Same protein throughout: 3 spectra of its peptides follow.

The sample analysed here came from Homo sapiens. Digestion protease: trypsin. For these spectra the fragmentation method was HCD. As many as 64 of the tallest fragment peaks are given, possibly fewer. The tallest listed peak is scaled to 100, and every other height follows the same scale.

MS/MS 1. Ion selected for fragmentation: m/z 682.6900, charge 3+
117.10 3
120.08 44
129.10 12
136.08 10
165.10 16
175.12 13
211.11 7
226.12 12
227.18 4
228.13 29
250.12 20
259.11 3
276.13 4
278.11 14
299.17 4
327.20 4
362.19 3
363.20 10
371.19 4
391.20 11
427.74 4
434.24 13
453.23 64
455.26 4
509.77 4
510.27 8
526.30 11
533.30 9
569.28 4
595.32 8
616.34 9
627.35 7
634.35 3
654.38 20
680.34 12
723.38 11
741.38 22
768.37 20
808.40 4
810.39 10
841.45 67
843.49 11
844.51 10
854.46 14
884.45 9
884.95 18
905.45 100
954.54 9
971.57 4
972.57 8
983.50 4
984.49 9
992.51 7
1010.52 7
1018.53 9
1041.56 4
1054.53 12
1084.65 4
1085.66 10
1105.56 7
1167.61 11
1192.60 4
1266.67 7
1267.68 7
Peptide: VQVQASQLSSLPQM(ox)VASTR
Assignment confidence: 99%
Peak annotations: {"175.12": "y_1", "211.11": "b_2-NH3", "226.12": "int(PQ)", "228.13": "b_2", "299.17": "int(VQA)", "327.20": "b_3", "363.20": "y_3", "434.24": "y_4", "453.23": "y_8 2+", "455.26": "b_4", "509.77": "y_9 2+", "526.30": "b_5", "533.30": "y_5", "595.32": "b_6-H2O", "616.34": "y_6-CH4SO", "680.34": "y_6", "723.38": "b_7-H2O", "741.38": "b_7", "808.40": "y_7", "841.45": "y_8-CH4SO", "854.46": "b_8", "905.45": "y_8", "954.54": "y_9-CH4SO", "1010.52": "b_10-H2O", "1018.53": "y_9", "1041.56": "y_10-CH4SO", "1105.56": "y_10", "1192.60": "y_11"}

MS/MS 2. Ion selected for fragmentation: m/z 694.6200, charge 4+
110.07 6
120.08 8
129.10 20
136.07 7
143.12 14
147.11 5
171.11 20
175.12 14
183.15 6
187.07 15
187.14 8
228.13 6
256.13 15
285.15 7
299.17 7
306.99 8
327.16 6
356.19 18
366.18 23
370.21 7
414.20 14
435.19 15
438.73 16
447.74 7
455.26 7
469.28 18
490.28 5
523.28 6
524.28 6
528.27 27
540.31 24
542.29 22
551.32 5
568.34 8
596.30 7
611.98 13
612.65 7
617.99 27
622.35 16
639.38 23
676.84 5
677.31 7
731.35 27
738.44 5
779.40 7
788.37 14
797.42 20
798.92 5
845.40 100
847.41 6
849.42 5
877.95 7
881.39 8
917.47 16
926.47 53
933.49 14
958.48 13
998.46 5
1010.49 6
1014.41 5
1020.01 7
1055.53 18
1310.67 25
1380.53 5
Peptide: VAVNALAVGEPGTASKPASPIGGPTQEEK
Assignment confidence: 99%
Peak annotations: {"129.10": "y_1-H2O", "143.12": "a_2", "147.11": "y_1", "171.11": "b_2", "187.07": "int(GE)", "228.13": "int(AVG)", "256.13": "int(PGT)", "285.15": "int(AVN)", "299.17": "int(NAL)", "327.16": "int(PTQ)", "356.19": "int(AVNA)", "366.18": "y_6 2+", "370.21": "int(NALA)", "414.20": "y_8-H2O 2+", "455.26": "b_5", "523.28": "int(PASPIG)", "528.27": "y_10 2+", "542.29": "int(PGTASK)", "551.32": "b_6-NH3", "568.34": "b_6", "617.99": "y_19 3+", "622.35": "b_7-NH3", "639.38": "b_7", "731.35": "y_6", "788.37": "y_7", "798.92": "y_16 2+", "845.40": "y_8", "877.95": "y_18 2+", "917.47": "y_19-H2O 2+", "926.47": "y_19 2+", "958.48": "y_9", "1010.49": "y_21-H2O 2+", "1055.53": "y_10", "1310.67": "y_13"}

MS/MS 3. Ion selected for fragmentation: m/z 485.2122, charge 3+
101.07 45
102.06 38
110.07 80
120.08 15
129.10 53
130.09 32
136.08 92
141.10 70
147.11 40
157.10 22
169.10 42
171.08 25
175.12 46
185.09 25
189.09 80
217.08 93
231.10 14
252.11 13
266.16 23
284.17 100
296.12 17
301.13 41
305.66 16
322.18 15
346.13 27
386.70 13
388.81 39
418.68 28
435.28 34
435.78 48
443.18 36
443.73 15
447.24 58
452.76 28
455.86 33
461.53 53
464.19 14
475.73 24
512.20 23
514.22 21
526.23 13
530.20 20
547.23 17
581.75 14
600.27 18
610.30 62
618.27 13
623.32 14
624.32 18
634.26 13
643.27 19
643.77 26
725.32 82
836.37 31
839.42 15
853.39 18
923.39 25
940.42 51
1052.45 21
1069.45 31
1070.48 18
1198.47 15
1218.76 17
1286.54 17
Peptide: APSEESQDYYHK
Assignment confidence: 99%
Peak annotations: {"101.07": "immonium Q", "102.06": "immonium E", "110.07": "immonium H", "129.10": "y_1-H2O", "130.09": "y_1-NH3", "136.08": "immonium Y", "141.10": "a_2", "147.11": "y_1", "157.10": "int(PS-CO)", "169.10": "b_2", "185.09": "int(PS)", "189.09": "int(SE-CO)", "217.08": "int(SE)", "266.16": "y_2-H2O", "284.17": "y_2", "301.13": "int(YH)", "305.66": "y_4 2+", "346.13": "int(SEE)", "418.68": "y_6-NH3 2+", "443.18": "int(PSEE)", "447.24": "y_3", "461.53": "y_11 3+", "514.22": "b_5", "526.23": "y_8-H2O 2+", "610.30": "y_4", "634.26": "y_10-H2O 2+", "643.27": "y_10 2+", "643.77": "y_10 2+ isotope", "725.32": "y_5", "836.37": "y_6-NH3", "853.39": "y_6", "923.39": "y_7-NH3", "940.42": "y_7", "1069.45": "y_8"}

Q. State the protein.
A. E1A-binding protein p400 (EP400, Q96L91).